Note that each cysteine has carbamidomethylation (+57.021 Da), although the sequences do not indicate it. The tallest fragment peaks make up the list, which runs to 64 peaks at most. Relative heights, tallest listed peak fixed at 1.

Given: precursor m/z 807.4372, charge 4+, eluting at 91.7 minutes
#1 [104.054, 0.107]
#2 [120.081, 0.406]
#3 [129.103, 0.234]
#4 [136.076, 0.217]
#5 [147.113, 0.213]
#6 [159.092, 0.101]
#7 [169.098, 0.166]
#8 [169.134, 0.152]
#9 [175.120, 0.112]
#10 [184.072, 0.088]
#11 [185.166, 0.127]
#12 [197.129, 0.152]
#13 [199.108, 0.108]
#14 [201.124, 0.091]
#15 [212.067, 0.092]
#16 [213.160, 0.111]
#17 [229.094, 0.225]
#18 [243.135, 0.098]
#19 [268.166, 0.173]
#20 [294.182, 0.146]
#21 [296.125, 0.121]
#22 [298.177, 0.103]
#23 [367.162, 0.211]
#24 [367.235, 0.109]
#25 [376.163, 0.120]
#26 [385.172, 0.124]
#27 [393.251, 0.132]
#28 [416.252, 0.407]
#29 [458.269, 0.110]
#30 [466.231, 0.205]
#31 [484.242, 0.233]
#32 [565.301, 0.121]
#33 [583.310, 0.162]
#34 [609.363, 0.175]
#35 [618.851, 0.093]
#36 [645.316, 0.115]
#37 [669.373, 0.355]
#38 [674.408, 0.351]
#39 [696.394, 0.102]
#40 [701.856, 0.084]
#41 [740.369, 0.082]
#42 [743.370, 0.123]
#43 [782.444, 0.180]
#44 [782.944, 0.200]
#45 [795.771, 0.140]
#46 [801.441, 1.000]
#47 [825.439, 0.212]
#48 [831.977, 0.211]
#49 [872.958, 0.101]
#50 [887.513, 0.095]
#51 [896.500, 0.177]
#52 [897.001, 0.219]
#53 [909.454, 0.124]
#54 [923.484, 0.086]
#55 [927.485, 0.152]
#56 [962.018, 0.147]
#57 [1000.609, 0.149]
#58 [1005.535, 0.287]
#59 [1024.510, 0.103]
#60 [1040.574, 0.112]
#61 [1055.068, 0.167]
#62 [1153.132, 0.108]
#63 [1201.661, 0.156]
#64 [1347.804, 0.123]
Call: ESPAVVLEPPVVSMEVSEPHILETLKPATK, confident
Chemical formula: C145H240N34O46S | Monoisotopic mass: 3225.7207 Da | Mass error: -0.3 ppm | Intensity explained: 68% | Backbone bonds with an ion: 16 of 29 | Protein's organism: Homo sapiens | Precursor neutral mass: 3225.720 Da
Peak assignments: 147.11: y1, 416.25: y4, 1000.61: y9, 1347.80: y12, 674.41: y12++, 782.44: y14++, 831.98: y15++, 896.50: y16++, 962.02: y17++, 1005.54: y18++, 1055.07: y19++, 1153.13: y21++, 1201.66: y22++, 801.44: y22+++, 385.17: b4, 484.24: b5, 583.31: b6, 696.39: b7, 825.44: b8, 129.10: y1-H2O, 296.13: b3-H2O, 367.16: b4-H2O, 466.23: b5-H2O, 565.30: b6-H2O, 169.10: internal PA, 169.13: internal PV-CO, 185.17: internal VL-CO, 197.13: internal PV, 213.16: internal VL, 243.14: internal LE, 268.17: internal PAV, 294.18: internal PPV, 367.24: internal PAVV, 393.25: internal PPVV, 609.36: internal PAVVLE, 104.05: immonium M, 782.94: y14++ M+1, 897.00: y16++ M+1

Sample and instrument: Source species: Homo sapiens. Sample details: material: bladder tissue; method: LC-MS/MS, Q Exactive HF. MS2 fragmentation method: HCD.